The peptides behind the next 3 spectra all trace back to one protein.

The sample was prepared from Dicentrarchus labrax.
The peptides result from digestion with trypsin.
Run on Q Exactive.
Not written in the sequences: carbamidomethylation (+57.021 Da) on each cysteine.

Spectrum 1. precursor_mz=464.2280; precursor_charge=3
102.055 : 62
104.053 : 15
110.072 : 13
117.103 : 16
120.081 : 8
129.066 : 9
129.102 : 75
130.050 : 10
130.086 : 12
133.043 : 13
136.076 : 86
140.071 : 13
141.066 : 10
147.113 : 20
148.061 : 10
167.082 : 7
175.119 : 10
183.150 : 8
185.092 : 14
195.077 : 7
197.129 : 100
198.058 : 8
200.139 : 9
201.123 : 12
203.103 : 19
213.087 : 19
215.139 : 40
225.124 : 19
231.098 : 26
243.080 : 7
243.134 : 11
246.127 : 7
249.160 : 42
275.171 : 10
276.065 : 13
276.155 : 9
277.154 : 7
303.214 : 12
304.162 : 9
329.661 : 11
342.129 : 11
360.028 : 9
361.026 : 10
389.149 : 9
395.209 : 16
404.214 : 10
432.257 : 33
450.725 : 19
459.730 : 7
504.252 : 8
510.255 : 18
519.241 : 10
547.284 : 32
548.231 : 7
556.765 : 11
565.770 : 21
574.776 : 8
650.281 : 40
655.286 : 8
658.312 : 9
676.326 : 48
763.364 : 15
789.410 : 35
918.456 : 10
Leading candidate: ELETELEDERK
Assignment confidence: confident
Annotation:
147.11	y_1
303.21	y_2
432.26	y_3
547.28	y_4
676.33	y_5
789.41	y_6
395.21	y_6^2+
918.46	y_7
459.73	y_7^2+
510.26	y_8^2+
574.78	y_9^2+
243.13	b_2
129.10	y_1-18
130.09	y_1-17
658.31	y_5-18
329.66	y_5-18^2+
450.73	y_7-18^2+
565.77	y_9-18^2+
225.12	b_2-18
102.06	a_1
215.14	a_2

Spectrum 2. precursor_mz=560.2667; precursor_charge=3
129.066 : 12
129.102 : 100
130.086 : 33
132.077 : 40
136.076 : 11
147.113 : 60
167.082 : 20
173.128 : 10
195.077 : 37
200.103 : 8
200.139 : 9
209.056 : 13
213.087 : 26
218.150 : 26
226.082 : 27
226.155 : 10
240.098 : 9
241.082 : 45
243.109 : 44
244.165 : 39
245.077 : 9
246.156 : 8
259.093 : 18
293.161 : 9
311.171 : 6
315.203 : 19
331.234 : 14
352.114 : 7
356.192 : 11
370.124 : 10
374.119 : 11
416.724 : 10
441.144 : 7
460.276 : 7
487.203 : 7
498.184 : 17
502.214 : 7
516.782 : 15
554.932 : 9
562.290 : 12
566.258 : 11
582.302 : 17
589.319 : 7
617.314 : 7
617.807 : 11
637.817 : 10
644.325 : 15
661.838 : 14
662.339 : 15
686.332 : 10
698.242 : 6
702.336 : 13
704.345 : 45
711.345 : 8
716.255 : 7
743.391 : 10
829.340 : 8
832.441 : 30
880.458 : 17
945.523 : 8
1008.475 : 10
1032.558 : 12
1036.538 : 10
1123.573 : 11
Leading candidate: QEEEMSLKDEELAK
Assignment confidence: confident
Annotation:
147.11	y_1
218.15	y_2
331.23	y_3
460.28	y_4
589.32	y_5
704.35	y_6
832.44	y_7
416.72	y_7^2+
945.52	y_8
1032.56	y_9
516.78	y_9^2+
582.30	y_10^2+
711.35	y_12^2+
129.10	y_1-18
130.09	y_1-17
200.14	y_2-18
686.33	y_6-18
637.82	y_11-18^2+
702.34	y_12-18^2+
240.10	b_2-18
241.08	b_2-17
370.12	b_3-17
498.18	b_4-18
716.26	b_6-18
829.34	b_7-18
374.12	internal-DEE
487.20	internal-DEEL
502.21	internal-KDEE

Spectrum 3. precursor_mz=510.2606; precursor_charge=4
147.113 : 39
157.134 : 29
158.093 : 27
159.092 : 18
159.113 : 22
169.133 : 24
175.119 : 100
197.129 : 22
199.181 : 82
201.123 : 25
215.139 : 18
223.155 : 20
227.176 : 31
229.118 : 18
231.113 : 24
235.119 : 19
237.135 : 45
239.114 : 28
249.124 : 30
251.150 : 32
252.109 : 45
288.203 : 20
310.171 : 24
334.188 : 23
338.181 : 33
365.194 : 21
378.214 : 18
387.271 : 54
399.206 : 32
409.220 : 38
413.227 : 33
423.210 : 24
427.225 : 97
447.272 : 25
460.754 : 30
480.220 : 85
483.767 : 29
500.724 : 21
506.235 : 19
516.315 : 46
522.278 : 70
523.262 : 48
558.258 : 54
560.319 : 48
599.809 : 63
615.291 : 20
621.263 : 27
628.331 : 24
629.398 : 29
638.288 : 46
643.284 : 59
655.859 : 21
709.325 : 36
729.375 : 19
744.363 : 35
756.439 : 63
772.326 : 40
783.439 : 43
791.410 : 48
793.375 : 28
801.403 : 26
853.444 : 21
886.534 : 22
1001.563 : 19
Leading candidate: RHEVPPHIYSIADNAYR
Assignment confidence: confident
Annotation:
175.12	y_1
338.18	y_2
409.22	y_3
523.26	y_4
638.29	y_5
709.33	y_6
423.21	b_3
522.28	b_4
310.17	b_5^2+
853.44	b_7
427.23	b_7^2+
483.77	b_8^2+
158.09	y_1-17
506.24	y_4-17
621.26	y_5-17
599.81	b_10-18^2+

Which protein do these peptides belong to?
Myosin heavy chain 11 (myh11a, A0A8C4HLP8).